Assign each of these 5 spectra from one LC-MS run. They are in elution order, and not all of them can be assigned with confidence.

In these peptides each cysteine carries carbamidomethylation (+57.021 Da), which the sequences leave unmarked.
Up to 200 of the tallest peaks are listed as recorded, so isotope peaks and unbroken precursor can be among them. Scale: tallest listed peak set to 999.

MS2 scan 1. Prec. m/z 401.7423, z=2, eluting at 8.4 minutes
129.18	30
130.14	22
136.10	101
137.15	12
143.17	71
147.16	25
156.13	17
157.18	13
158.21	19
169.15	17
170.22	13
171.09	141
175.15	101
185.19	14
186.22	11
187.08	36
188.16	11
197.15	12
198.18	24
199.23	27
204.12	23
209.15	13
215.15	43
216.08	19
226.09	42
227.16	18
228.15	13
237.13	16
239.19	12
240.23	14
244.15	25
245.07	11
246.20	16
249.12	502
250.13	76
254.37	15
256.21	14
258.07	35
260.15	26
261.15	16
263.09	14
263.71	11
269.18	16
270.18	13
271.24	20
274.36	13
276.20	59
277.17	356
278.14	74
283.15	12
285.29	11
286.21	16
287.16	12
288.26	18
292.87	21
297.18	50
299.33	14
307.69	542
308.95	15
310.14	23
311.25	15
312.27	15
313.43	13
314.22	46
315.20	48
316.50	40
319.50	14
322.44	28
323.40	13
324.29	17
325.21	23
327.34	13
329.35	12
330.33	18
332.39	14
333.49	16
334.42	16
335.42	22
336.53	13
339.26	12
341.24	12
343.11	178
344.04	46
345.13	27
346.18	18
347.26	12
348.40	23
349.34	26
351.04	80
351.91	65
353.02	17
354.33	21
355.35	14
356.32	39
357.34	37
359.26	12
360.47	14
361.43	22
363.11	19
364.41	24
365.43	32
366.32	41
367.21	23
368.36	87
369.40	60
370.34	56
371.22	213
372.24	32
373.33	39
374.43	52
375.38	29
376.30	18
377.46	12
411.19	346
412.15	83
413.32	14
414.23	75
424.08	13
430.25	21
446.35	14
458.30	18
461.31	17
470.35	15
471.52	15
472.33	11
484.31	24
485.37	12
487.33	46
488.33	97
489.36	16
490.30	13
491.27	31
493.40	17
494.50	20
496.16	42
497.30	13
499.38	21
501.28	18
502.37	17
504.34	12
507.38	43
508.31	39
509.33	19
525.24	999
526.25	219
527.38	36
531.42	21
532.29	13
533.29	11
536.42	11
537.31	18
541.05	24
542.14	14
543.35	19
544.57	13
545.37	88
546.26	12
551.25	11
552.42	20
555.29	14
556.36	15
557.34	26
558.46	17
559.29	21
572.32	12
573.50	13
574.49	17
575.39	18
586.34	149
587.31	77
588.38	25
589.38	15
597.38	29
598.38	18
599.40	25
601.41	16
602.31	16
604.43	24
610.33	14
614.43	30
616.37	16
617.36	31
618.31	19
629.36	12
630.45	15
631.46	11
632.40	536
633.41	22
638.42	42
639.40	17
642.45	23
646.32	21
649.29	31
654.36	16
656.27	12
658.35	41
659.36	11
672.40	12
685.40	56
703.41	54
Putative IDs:
1. VASGVITR - 99%
Explained intensity: 24%
Backbone bonds with an ion: 7 of 7
Peak assignments:
ion	m/z
a2	143.17
b2	171.09
y1	175.15
y2	276.20
b4-H2O	297.18
y6-H2O++	307.69
b4	315.20
y3-H2O	371.22
b5	414.23
y4	488.33
y4 isotope	489.36
y5	545.37
y5 isotope	546.26
y6-H2O	614.43
y6	632.40
y6 isotope	633.41
y7-H2O	685.40
y7	703.41

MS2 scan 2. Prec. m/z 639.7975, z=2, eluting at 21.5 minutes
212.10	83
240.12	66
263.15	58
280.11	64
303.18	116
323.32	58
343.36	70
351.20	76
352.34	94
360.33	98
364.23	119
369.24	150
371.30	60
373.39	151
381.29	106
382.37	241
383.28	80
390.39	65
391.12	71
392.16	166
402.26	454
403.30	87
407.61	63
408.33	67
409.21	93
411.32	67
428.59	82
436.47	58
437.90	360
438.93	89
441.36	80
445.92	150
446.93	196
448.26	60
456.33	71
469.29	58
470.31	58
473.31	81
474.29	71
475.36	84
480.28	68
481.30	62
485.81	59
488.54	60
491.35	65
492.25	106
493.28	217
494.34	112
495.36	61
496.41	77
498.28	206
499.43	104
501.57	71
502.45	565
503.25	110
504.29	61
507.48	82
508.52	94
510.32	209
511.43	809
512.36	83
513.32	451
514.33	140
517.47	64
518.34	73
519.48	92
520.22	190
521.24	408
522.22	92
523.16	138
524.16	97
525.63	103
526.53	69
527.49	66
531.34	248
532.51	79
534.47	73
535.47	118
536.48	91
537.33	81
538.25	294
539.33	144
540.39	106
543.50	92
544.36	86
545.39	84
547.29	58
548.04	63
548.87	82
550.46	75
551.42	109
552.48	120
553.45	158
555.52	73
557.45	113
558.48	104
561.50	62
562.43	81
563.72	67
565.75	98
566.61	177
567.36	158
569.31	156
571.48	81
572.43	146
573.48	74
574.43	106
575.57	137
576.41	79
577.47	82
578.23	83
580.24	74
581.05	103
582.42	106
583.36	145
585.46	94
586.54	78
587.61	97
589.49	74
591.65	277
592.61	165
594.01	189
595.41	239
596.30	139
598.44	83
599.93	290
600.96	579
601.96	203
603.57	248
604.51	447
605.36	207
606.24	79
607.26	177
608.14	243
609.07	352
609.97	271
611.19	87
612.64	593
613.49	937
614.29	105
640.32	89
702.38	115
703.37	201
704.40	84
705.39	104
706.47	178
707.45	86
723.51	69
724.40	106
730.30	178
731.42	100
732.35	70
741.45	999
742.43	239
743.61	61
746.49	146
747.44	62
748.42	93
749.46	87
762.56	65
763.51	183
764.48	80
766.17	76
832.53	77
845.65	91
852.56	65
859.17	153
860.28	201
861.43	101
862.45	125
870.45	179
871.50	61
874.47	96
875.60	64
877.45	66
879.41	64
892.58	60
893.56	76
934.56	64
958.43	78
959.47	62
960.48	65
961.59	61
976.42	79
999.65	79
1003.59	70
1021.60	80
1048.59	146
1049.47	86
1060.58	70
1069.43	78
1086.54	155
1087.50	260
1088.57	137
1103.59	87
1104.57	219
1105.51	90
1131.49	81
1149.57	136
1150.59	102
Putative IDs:
1. QEEEPLEVQR with a sodium ion in place of a proton (+21.982 Da) (unlocalised) - 90%
Peak assignments:
ion	m/z
b2-NH3	263.15
b2	280.11
y2	303.18
b3-H2O	391.12
b3-NH3	392.16
y3	402.26
y3 isotope	403.30
b3	409.21
y4-H2O	513.32
b4-H2O	520.22
b4-NH3	521.24
b4-NH3 isotope	522.22
y4	531.34
y4 isotope	532.51
b4	538.25
y6-H2O	723.51
b6-H2O	730.30
b6-H2O isotope	731.42
y6	741.45
y6 isotope	742.43
b6	748.42
y7-H2O	852.56
y7	870.45
y7 isotope	871.50
b7	877.45
b8-H2O	958.43
b8	976.42
y8	999.65
b9-H2O	1086.54
b9-NH3	1087.50
b9-NH3 isotope	1088.57
b9	1104.57
b9 isotope	1105.51
y9	1150.59

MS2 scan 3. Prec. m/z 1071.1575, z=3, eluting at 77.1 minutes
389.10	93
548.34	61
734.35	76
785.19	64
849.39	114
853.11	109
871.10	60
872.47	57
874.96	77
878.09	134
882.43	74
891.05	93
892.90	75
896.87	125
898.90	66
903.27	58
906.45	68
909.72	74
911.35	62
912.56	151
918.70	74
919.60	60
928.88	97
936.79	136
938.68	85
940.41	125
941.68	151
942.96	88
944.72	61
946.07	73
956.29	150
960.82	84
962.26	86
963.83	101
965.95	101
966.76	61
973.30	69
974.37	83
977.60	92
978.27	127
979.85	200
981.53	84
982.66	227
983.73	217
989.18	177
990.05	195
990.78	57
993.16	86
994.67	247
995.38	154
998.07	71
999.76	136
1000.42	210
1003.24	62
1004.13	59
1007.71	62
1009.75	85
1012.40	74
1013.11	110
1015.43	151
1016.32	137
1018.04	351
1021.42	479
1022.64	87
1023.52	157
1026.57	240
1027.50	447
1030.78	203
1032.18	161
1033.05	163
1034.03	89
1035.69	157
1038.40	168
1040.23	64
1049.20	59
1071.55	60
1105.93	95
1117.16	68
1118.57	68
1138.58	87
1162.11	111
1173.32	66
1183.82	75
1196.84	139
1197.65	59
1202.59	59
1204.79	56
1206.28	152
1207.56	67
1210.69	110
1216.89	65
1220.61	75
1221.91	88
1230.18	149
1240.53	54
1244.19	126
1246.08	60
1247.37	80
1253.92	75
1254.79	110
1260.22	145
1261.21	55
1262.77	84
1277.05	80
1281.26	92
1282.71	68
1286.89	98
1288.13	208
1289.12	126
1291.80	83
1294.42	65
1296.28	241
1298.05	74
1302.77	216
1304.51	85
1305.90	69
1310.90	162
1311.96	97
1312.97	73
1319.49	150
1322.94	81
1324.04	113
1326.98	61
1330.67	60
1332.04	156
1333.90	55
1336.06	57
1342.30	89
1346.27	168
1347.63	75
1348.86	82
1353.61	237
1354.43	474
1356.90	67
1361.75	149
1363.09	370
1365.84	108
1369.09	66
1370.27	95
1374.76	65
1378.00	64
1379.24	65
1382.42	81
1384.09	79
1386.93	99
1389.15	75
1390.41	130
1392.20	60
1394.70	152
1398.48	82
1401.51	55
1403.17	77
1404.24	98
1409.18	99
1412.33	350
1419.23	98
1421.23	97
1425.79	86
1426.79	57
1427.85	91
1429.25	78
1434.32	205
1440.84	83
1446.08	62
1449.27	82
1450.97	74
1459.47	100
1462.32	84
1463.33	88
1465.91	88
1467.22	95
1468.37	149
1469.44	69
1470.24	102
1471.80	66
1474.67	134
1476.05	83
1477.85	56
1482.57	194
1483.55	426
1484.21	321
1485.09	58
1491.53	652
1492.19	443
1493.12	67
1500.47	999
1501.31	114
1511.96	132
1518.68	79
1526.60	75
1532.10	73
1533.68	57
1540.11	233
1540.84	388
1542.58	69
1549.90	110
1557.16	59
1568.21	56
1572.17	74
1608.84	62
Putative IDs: none found

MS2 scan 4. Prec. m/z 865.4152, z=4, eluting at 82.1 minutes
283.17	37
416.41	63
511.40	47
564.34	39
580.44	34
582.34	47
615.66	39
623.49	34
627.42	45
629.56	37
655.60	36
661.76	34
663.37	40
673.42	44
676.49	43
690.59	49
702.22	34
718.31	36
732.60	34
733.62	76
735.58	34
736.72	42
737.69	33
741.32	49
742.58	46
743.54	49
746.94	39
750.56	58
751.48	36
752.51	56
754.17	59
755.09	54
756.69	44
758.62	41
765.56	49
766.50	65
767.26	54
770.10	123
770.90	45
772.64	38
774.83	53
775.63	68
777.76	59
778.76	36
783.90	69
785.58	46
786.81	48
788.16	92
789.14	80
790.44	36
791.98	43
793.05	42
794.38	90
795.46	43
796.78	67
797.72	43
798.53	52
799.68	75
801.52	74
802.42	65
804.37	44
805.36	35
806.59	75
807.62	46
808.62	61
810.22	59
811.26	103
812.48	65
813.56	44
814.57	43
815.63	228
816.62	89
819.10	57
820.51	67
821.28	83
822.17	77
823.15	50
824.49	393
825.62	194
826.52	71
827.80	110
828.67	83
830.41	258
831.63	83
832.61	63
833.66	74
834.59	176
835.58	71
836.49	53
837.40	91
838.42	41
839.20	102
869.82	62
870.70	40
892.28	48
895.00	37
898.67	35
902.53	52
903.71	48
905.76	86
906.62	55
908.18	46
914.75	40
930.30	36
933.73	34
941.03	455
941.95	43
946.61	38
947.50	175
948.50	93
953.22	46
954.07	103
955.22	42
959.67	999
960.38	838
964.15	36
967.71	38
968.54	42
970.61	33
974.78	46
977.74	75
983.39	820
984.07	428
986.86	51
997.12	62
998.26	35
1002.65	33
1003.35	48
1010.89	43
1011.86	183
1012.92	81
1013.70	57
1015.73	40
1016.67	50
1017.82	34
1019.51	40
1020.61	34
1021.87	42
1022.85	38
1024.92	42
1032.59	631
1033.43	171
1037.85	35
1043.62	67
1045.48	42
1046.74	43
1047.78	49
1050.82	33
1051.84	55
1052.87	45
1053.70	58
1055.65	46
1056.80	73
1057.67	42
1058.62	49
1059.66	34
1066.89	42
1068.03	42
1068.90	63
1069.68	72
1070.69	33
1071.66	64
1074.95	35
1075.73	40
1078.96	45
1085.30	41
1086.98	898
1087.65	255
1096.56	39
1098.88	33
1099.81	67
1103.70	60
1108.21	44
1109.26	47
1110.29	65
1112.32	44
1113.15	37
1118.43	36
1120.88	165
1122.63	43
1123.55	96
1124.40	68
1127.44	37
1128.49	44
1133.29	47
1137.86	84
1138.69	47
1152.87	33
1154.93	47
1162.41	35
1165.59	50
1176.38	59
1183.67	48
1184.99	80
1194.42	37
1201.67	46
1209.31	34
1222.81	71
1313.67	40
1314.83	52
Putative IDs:
1. VTYFAGPDGYIHDPDGVDTEEKLNYILEMR selected as M+1 - 95%
Explained intensity: 33%
Backbone bonds with an ion: 10 of 29
Peak assignments:
ion	m/z
b5	582.34
y12++	770.10
y6	824.49
y6 isotope	825.62
y13++	827.80
y15++	905.76
y16-H2O++ or y25-NH3+++	954.07
y25+++	959.67
b18++	960.38
y26+++	983.39
y17++	1011.86
y27+++	1032.59
y28+++	1086.98
y19++	1137.86

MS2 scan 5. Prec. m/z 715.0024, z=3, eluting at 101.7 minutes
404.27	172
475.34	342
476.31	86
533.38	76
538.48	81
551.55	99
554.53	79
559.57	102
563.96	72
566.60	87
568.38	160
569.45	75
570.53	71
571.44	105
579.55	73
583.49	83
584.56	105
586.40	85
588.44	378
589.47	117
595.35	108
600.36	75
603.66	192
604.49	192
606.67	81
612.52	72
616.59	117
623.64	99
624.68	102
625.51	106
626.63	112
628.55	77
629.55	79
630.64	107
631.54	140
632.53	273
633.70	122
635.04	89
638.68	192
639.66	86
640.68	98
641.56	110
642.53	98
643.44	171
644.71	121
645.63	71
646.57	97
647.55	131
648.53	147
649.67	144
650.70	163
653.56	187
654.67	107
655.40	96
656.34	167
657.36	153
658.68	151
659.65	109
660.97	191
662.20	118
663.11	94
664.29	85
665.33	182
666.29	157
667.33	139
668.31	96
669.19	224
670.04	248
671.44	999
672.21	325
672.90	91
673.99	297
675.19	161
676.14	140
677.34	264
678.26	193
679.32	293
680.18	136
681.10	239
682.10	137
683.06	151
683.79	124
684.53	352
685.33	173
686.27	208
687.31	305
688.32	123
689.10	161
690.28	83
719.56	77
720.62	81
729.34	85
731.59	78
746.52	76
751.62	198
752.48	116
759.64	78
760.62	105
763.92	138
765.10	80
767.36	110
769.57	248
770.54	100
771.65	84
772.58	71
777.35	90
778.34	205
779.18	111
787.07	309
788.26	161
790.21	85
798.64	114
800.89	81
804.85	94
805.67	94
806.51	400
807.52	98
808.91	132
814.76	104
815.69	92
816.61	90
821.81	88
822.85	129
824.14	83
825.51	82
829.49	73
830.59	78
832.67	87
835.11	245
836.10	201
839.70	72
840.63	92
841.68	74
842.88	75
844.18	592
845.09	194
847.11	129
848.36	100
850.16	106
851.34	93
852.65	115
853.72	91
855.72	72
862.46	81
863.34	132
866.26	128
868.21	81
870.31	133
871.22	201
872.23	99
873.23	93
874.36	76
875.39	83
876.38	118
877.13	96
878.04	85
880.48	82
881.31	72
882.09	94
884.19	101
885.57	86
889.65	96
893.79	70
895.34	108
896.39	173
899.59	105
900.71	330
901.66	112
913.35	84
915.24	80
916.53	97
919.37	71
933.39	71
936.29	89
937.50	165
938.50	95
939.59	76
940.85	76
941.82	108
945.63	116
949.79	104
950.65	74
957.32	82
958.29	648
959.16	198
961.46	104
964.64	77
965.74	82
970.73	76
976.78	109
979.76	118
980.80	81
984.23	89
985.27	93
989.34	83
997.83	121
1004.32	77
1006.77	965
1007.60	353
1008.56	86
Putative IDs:
1. MPDLNAASIEAAMSMIAGTAR plus a sodium ion in place of a proton (+21.982 Da), site not determined - 45%
2. MPDLNAASLEAAMSMIAGTAR, carrying a sodium ion in place of a proton (+21.982 Da) at an undetermined site - 45%
I/L variants: identical fragment masses.
Peak assignments for the leading candidate:
ion	m/z
y4	404.27
y5	475.34
y5 isotope	476.31
y6	588.44
y6 isotope	589.47
y7	719.56
y16++	787.07
y8	806.51
y8 isotope	807.52
y17++	844.18
y18++	900.71
y9	937.50
y9 isotope	938.50
y19++	958.29
y20++	1006.77

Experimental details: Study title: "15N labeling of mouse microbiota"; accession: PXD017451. The study follows the in vivo turnover of gut microbiota proteins in mice by feeding a 15N-labelled diet and collecting stool over 10 time points. Heavy-labelled samples were mixed 1:1 with an unlabelled day 0 reference and analysed by metaproteomics with protein stable isotope probing. For digestion, trypsin was used. Fragmentation: CID; instrument: LTQ Orbitrap Elite. Expect fragment mass errors of up to 0.5 m/z.